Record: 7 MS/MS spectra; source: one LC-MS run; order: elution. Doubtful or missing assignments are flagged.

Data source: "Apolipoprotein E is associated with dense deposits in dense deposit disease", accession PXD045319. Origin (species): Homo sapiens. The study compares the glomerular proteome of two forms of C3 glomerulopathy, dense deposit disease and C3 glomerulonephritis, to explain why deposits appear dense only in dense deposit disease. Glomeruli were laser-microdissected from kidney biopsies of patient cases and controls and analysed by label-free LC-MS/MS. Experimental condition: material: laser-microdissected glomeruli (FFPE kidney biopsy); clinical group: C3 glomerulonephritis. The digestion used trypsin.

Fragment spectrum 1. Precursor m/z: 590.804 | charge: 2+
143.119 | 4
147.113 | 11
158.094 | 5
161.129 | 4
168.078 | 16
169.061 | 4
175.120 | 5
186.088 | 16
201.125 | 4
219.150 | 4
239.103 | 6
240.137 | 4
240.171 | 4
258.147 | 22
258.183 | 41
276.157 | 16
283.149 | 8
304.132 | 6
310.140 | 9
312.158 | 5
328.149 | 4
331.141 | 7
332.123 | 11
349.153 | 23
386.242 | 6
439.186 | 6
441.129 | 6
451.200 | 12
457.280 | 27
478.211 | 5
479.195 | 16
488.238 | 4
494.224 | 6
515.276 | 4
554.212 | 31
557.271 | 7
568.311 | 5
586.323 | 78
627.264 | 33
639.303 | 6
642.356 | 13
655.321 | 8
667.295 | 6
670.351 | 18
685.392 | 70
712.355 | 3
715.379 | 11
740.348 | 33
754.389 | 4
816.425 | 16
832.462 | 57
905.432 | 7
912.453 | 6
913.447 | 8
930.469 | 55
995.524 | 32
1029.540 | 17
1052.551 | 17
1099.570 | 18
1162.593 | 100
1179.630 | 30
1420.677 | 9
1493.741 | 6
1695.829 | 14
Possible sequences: no peptide assigned

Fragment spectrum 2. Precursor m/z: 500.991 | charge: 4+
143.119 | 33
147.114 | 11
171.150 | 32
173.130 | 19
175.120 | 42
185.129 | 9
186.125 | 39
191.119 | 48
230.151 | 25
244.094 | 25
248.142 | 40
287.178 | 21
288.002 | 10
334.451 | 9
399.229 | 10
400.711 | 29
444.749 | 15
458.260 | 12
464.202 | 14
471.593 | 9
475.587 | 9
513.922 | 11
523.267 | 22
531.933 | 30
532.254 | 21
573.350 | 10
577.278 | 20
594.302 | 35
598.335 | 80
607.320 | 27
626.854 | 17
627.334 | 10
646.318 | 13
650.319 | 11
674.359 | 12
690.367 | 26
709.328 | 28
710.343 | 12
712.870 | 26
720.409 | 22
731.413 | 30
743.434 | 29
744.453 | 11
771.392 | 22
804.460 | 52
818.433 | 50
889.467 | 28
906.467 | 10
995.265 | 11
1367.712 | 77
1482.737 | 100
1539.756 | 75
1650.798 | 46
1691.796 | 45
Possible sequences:
#1 AFDQDGDGH(cam)ITVDELRR: 0.40
#2 (cam)-AFDQDGDGHITVDELRR: 0.30
Peaks accounted for (top candidate):
y9++ 598.335
y11 1367.712
y13 1539.756
a2 191.119
y14-NH3 1650.798
y1 175.120
y12++ 712.870
y4++ 287.178
y10++ 626.854
y7++ 444.749
y13+++ 513.922
y4 573.350
y9+++ 399.229
y12+++ 475.587

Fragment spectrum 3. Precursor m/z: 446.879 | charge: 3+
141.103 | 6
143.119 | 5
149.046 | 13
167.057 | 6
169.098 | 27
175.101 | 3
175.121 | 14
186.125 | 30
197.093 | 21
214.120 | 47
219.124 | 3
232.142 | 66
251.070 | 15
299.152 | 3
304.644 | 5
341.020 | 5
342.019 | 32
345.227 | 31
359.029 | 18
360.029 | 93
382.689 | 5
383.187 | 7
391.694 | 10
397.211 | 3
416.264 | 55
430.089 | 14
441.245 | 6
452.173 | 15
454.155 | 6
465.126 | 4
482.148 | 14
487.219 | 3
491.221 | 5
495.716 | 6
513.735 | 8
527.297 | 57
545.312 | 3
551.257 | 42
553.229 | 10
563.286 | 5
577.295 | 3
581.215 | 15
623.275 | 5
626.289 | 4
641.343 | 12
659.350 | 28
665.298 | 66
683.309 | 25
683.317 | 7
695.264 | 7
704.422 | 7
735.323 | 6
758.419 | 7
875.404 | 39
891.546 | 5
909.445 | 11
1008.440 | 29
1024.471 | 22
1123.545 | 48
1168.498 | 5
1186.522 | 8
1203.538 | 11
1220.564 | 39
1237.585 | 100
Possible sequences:
#1 VNVDEVGGEALGR + an aluminium ion in place of three protons (+23.958 Da) (site open): 0.90
Species: Homo sapiens
Peaks accounted for:
y2 232.142
y5-H2O 527.297
y4 416.264
b2 214.120
y3 345.227
a2 186.125
y10-H2O 1008.440
y7 659.350
b2-NH3 197.093
b4 452.173
b5 581.215
int NVD(al)E 482.148
y1 175.121
y7-H2O 641.343
y10++ 513.735
y8 758.419
y5 545.312

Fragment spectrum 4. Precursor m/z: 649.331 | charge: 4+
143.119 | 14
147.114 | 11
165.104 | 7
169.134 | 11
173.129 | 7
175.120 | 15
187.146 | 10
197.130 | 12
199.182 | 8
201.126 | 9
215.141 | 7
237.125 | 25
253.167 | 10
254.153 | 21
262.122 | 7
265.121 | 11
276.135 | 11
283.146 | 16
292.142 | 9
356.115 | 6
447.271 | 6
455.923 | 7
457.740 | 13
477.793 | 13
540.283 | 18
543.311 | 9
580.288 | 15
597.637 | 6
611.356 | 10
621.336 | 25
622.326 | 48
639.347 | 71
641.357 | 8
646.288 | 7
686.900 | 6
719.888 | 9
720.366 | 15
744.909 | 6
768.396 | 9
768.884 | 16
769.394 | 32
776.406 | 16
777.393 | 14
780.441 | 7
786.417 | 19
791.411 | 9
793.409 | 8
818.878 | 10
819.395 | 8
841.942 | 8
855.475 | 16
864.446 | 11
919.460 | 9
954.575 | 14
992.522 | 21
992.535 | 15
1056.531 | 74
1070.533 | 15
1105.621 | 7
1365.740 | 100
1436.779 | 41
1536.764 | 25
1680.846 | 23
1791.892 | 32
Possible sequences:
#1 QK(me)PDGVFQEDAPVIHQEM(ox)IGGLR: 0.85
Modified residues: methylation on K2 and oxidation on M18; Theoretical neutral mass: 2593.2959 Da; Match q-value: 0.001; Species: Homo sapiens
Peaks accounted for:
y12 1365.740
y9 1056.531
b6 639.347
b6-NH3 622.326
y13 1436.779
b7-NH3 769.394
y16-NH3 1791.892
b6-H2O 621.336
y15 1680.846
b2-NH3 254.153
b7 786.417
b5 540.283
y14++ 776.406
y8-CH4SO 855.475
y9-CH4SO 992.535
y1 175.120
b8++ 457.740
int PV 197.130
int FQ 276.135
int PV-CO 169.134
a6 611.356
b2-H2O 253.167
b7-H2O 768.396
y8 919.460
y7 791.411
y12+++ 455.923
y10-CH4SO 1105.621
int PVIH 447.271

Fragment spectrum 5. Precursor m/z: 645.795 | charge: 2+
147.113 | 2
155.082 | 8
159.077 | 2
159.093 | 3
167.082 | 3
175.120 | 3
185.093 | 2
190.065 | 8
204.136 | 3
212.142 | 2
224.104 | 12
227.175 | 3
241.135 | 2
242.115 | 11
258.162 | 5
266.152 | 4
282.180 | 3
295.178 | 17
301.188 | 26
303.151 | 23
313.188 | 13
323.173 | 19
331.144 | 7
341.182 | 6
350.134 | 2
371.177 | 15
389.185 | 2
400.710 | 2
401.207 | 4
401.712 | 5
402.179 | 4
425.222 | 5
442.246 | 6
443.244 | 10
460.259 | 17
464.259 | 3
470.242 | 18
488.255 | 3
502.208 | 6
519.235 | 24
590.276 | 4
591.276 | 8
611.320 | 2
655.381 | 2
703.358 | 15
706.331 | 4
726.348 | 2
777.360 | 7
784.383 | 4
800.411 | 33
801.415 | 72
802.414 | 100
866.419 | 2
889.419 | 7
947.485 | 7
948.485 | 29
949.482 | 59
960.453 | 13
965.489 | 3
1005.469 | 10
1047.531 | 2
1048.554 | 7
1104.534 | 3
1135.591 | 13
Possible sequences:
#1 (cam)-C(cam)LAYDFYPGK: 0.40
Peaks accounted for:
y3 301.188
a2 303.151
y8 960.453
a1 190.065
b2 331.144
y7 889.419
b3 402.179
y4 464.259
y2 204.136
y1 147.113
y5 611.320
y6 726.348

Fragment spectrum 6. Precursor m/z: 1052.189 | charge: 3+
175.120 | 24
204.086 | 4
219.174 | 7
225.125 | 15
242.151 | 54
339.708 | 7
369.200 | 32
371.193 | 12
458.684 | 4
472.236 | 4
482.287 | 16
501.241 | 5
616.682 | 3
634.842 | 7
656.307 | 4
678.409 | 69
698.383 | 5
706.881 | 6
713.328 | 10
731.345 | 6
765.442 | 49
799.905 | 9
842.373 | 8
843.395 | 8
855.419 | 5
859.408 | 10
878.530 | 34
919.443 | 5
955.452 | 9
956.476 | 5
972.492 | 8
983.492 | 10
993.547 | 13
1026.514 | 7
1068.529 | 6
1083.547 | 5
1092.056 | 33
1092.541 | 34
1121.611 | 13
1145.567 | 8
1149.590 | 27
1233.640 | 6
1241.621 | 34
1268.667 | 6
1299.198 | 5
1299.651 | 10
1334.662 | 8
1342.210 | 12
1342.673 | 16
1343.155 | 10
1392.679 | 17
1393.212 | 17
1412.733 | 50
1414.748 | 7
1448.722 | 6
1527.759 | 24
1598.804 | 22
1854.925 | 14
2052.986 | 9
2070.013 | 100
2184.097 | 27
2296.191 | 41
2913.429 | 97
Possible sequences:
#1 LQETSNWLLSQQQADGSFQDLSPVIH(cam)R: 0.90
Modified residues: carbamidomethylation on H26; Theoretical neutral mass: 3153.5479 Da; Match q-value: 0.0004; Species: Homo sapiens
Peaks accounted for:
y18 2070.013
y25 2913.429
y5 678.409
b2 242.151
y12 1412.733
y6 765.442
y20 2296.191
y7 878.530
y21++ 1241.621
y19++ 1092.056
y2 369.200
y1 175.120
y13 1527.759
y14 1598.804
y24++ 1392.679
y3 482.287
b2-NH3 225.125
y16 1854.925
y8 993.547
y9 1121.611
b3 371.193
b7 859.408
y17-NH3++ 983.492
b8-NH3 955.452
y14++ 799.905
y18-NH3 2052.986
b7-NH3 842.373
b8 972.492
y18-H2O++ 1026.514
y10++ 634.842
y5++ 339.708
y12++ 706.881
y25-NH3++ 1448.722
b9-NH3 1068.529
y10 1268.667
y16-NH3++ 919.443
y15-NH3++ 855.419
y19-NH3++ 1083.547
b4 472.236

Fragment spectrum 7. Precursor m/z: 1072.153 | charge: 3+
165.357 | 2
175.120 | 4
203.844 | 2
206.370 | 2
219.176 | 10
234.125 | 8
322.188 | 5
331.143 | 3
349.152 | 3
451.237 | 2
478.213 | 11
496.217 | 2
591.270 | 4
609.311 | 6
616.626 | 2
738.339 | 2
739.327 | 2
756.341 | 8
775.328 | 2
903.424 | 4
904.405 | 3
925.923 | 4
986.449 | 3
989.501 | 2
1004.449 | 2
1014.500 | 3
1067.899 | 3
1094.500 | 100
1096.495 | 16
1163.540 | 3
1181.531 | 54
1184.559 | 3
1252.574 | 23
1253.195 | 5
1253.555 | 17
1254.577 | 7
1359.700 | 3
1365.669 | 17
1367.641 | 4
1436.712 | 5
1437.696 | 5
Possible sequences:
#1 (cam)-GFSFIM(ox)FTSAGSEGTGQALASPGSC(cam)LEEFR: 0.35
Peaks accounted for:
y9 1094.500
y10 1181.531
y11 1252.574
y12 1365.669
b4-H2O 478.213
b6 756.341
a2 234.125
b5 609.311
y2 322.188
y13 1436.712
y1 175.120
b7 903.424
y10++ 591.270
b3 349.152
b3-H2O 331.143
y10-H2O 1163.540
b8-H2O 986.449
b6-H2O 738.339
y3 451.237
b8 1004.449
b4 496.217